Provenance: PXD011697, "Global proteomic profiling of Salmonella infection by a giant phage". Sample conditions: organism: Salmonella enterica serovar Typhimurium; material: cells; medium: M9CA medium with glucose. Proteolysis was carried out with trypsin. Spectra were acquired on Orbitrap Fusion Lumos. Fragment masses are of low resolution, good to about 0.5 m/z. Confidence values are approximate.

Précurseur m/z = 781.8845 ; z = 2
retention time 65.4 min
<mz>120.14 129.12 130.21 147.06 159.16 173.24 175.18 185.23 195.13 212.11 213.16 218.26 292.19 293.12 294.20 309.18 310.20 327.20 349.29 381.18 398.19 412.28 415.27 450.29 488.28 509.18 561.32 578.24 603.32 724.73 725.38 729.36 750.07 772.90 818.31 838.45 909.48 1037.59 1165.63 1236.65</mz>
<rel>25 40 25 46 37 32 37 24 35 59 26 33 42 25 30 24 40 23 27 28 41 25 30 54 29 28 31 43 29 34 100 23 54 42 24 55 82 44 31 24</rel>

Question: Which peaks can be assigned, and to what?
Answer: 147.06 (y_1 +K); 218.26 (y_2 +A); 349.29 (y_3 +M); 450.29 (y_4 +T); 578.24 (y_5 +Q); 838.45 (y_7 +IF); 909.48 (y_8 +A); 1037.59 (y_9 +Q); 1165.63 (y_10 +Q); 1236.65 (y_11 +A); 212.11 (b_2 +NP); 327.20 (b_3 +D); 398.19 (b_4 +A); 129.12 (y_1-H2O); 561.32 (y_5-NH3); 195.13 (b_2-NH3); 309.18 (b_3-H2O); 310.20 (b_3-NH3); 381.18 (b_4-NH3); 509.18 (b_5-NH3); 725.38 (y_6 or b_7); 772.90 (p-H2O(2+)); 120.14 (imm(F))

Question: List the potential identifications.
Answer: NPDAQQAIFQTMAK [99%]

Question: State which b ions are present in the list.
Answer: b2, b3 and b4.

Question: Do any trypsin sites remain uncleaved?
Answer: Zero.